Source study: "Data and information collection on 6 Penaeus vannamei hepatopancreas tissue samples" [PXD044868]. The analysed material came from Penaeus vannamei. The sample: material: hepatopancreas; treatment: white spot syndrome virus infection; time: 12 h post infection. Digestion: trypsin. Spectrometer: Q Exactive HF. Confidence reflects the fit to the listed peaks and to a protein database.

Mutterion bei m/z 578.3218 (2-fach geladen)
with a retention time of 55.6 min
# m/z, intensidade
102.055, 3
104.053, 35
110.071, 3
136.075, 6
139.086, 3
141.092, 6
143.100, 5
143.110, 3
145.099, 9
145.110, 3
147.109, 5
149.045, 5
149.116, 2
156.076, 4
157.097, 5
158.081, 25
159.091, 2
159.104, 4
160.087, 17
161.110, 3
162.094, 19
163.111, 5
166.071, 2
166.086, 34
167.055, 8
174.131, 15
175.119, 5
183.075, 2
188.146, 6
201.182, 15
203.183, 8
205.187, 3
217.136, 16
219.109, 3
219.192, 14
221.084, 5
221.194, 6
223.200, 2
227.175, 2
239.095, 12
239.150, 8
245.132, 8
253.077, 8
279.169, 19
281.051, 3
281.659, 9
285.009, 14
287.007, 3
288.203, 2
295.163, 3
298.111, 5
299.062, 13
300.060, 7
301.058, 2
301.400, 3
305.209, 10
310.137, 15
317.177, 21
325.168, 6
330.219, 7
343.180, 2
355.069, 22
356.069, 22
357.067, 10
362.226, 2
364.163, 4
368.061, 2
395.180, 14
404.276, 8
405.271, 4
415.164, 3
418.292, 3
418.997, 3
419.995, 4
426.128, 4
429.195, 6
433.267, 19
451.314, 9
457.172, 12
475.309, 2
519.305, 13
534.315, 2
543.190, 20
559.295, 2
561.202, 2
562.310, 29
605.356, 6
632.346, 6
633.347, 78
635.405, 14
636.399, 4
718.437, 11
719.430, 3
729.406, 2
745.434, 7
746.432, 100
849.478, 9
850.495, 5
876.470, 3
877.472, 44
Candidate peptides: {"(itraq8)-QEALMLF": "98%"}
Modified residues: an iTRAQ 8-plex tag on the N-terminus; Elemental formula: C46[13C]7H86N11[15N]O14S; Share of listed intensity explained: 40%; Bond coverage: 6 of 6; Observed mass: 1154.629 Da; Termini: one end was not made by the enzyme
Assignments: [(746.43, "b4"), (633.35, "b3"), (877.47, "b5"), (104.05, "imm(M)"), (166.09, "y1"), (562.31, "b2"), (433.27, "b1"), (279.17, "y2"), (718.44, "a4"), (305.21, "tag ion"), (849.48, "a5"), (605.36, "a3"), (405.27, "a1"), (102.06, "imm(E)"), (534.32, "a2"), (729.41, "b4-NH3")]